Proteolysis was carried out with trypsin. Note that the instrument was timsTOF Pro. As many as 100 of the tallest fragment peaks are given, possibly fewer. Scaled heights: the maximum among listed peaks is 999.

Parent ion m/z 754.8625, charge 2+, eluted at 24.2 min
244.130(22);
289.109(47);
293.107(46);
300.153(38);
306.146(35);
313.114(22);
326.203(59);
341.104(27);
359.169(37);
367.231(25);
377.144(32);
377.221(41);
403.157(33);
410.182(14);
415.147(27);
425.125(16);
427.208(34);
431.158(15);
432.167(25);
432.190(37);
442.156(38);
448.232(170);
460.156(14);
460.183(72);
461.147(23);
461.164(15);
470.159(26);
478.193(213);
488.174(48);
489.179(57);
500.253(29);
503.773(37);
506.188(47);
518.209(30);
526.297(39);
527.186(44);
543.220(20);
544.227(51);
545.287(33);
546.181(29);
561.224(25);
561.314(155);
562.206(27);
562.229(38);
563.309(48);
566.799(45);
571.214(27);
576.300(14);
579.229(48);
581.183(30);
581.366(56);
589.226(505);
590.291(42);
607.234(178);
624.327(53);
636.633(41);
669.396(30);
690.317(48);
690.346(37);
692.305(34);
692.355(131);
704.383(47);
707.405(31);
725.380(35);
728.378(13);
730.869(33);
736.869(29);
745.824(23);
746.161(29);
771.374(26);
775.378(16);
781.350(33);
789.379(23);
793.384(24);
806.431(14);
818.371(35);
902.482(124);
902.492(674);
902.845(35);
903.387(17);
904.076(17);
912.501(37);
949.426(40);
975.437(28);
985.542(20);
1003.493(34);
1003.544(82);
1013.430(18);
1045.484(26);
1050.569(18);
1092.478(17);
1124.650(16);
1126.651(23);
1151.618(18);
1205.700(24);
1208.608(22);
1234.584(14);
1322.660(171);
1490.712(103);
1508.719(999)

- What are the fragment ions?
  448.232 (y4), 561.314 (y5 +L), 692.355 (y6 +M), 902.492 (y8 +PL), 1003.544 (y9 +T), 1322.660 (y12 +N[Deamidated]GF), 690.346 (y13^2 +G), 506.188 (b5), 607.234 (b6 +T), 985.542 (y9-H2O), 566.799 (y10-H2O^2), 341.104 (b4-H2O), 488.174 (b5-H2O), 589.226 (b6-H2O), 478.193 (a5), 1508.719 (prec), 306.146 (int GFT), 377.144 (int GN[Deamidated]GF)

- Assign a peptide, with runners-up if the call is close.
  #1 EGN[Deamidated]GFTPLMLAAMR (confidence 85%)

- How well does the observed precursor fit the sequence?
  m/z calculated: 754.8654. Resulting error: -3.9 ppm.